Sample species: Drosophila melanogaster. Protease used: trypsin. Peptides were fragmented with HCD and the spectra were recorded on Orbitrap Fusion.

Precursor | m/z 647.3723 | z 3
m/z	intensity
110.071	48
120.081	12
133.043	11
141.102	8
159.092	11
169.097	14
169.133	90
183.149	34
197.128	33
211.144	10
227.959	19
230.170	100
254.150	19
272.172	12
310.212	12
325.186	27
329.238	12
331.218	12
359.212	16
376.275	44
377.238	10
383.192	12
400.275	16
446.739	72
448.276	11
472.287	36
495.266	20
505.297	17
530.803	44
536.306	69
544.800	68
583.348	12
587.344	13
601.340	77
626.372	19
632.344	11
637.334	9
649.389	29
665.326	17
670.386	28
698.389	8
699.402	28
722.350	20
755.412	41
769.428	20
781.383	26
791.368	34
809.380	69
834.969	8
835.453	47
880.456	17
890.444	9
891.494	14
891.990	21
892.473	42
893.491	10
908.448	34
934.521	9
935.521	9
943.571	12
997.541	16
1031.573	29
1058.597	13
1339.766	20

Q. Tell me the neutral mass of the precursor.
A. Take the m/z, subtract 1.00728, multiply what remains by 3, and you get 1939.095 Da.

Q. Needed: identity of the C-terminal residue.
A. R = arginine.

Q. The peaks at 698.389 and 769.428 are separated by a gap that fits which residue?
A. The spacing of 71.039 matches alanine (A), whose residue mass is 71.037.

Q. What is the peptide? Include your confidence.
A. (+229.16)-EIEPAIDQWK(+229.16)PR
How sure: confident, 99%

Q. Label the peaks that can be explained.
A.
230.170 intact tag
601.340 b3
472.287 y5(2+)
670.386 y9(2+)
769.428 b5
1339.766 y9
997.541 b7
359.212 b1
1058.597 y6
943.571 y5
272.172 y2
331.218 a1
159.092 immonium W
834.969 b10(2+)
698.389 b4

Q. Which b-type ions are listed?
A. b1, b3, b4, b5, b7 and b10.

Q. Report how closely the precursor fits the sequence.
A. The computed m/z is 647.3717; the error is therefore +0.9 ppm.

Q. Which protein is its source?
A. Lethal (3) 80Fj, isoform A (l(3)80Fj, Q7PLL6), residues 1181 to 1192.

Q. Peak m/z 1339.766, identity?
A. It is y9 at m/z 1339.766: the last 9 residues (PAIDQWKPR), charge 1+.